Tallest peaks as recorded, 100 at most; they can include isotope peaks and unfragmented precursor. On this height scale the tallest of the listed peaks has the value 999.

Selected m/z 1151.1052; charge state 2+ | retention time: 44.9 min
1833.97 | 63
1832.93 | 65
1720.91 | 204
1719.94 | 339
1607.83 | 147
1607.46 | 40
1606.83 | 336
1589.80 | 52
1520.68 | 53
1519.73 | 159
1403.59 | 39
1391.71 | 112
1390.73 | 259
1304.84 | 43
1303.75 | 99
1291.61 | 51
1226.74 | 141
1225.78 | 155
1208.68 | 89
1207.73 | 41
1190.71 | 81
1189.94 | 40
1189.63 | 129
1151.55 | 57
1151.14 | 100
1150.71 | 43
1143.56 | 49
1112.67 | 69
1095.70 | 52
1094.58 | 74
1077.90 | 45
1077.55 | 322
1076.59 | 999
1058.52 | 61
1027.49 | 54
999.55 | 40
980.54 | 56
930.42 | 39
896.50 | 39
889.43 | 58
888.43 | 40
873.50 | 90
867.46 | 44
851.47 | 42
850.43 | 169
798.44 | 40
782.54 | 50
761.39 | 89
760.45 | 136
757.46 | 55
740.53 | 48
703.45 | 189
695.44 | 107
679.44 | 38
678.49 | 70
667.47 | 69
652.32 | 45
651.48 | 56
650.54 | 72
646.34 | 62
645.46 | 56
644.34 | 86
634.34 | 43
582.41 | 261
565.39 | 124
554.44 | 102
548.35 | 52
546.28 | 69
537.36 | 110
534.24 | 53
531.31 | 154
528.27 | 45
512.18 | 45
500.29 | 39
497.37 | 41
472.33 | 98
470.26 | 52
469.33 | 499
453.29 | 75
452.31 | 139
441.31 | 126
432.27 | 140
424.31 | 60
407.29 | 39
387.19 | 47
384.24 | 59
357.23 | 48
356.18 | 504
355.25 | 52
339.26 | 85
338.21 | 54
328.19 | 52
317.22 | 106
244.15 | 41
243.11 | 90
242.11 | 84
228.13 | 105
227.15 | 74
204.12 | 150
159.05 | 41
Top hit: LNQLILSESNLPEFGDVDIGK
Match confidence: 99%
Modified residues: none
Precursor mass error: +2.5 ppm
Intensity explained: 71%
Bonds covered: 17 of 20
Source protein: Arginine--tRNA ligase (argS, A9A493)
Location: 95-115
Precursor neutral mass: 2300.196 Da
Order not shown by the fragments: L1-N2, P12-E13, G20-K21
Assigned peaks: 204.12 (y2); 228.13 (b2); 317.22 (y3); 328.19 (a3); 338.21 (b3-H2O); 339.26 (b3-NH3); 356.18 (b3); 357.23 (b3 isotope); 432.27 (y4); 441.31 (a4); 452.31 (b4-NH3); 469.33 (b4); 470.26 (b4 isotope); 531.31 (y5); 554.44 (a5); 565.39 (b5-NH3); 582.41 (b5); 646.34 (y6); 667.47 (a6); 678.49 (b6-NH3); 679.44 (b6-NH3 isotope); 695.44 (b6); 703.45 (y7); 760.45 (y14^2); 782.54 (b7); 850.43 (y8); 851.47 (y8 isotope); 980.54 (b9-H2O); 1058.52 (y10-H2O); 1076.59 (y10); 1077.55 (y10 isotope); 1112.67 (b10); 1189.63 (y11); 1207.73 (b11-H2O); 1208.68 (b11-NH3); 1225.78 (b11); 1226.74 (b11 isotope); 1303.75 (y12); 1390.73 (y13); 1391.71 (y13 isotope); 1519.73 (y14); 1520.68 (y14 isotope); 1589.80 (y15-NH3); 1606.83 (y15); 1719.94 (y16); 1720.91 (y16 isotope); 1832.93 (y17); 1833.97 (y17 isotope)

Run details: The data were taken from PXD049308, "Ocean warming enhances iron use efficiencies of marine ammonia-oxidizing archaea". Source organism: Nitrosopumilus maritimus SCM1. The sample was digested using trypsin. Instrument of acquisition: Orbitrap Fusion. Low-resolution MS/MS; allow 0.5 m/z on fragment masses.